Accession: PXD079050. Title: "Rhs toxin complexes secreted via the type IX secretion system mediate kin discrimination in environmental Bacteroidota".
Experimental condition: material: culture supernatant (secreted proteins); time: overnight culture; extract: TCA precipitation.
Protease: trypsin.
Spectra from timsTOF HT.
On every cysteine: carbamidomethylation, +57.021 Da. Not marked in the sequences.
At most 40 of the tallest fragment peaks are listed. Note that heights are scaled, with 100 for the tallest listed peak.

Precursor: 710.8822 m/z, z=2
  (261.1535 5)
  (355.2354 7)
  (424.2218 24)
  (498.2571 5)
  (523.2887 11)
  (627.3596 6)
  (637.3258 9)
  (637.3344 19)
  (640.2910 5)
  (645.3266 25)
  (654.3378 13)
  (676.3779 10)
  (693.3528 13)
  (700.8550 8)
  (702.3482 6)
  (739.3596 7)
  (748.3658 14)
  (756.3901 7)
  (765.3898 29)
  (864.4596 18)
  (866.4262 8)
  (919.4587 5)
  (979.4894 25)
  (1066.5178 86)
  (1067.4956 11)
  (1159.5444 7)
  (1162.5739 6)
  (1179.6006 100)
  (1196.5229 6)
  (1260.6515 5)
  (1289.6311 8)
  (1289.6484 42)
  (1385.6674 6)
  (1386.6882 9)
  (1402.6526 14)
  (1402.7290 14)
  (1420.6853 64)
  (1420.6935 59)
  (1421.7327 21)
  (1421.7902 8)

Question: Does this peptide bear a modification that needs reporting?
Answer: No reportable modification.

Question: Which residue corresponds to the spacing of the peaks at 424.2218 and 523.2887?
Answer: The observed gap, 99.0669, agrees with the residue mass of valine (V), 99.0684.

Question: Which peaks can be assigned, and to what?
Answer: 261.1535 = y2 +NK | 424.2218 = y3 +Y | 523.2887 = y4 +V | 637.3344 = y5 +N | 765.3898 = y6 +Q | 864.4596 = y7 +V | 979.4894 = y8 +D | 1066.5178 = y9 +S | 1179.6006 = y10 +L | 654.3378 = y11++ +Q | 355.2354 = b3 +IQL | 748.3658 = y6-NH3 | 1162.5739 = y10-NH3 | 1289.6484 = y11-H2O | 645.3266 = y11-H2O++

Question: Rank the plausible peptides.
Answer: IQLSDVQNVYNK - 99%

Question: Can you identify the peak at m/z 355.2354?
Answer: Ion: b3. m/z: 355.2354. Corresponds to the first 3 residues (IQL), charge 1+.

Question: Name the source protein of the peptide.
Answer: Insulinase family protein (D1631_15240, A0A3M7TJA9), residues 200 to 211 (not unique: other genes encoding it, 1).

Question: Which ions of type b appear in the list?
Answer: b3.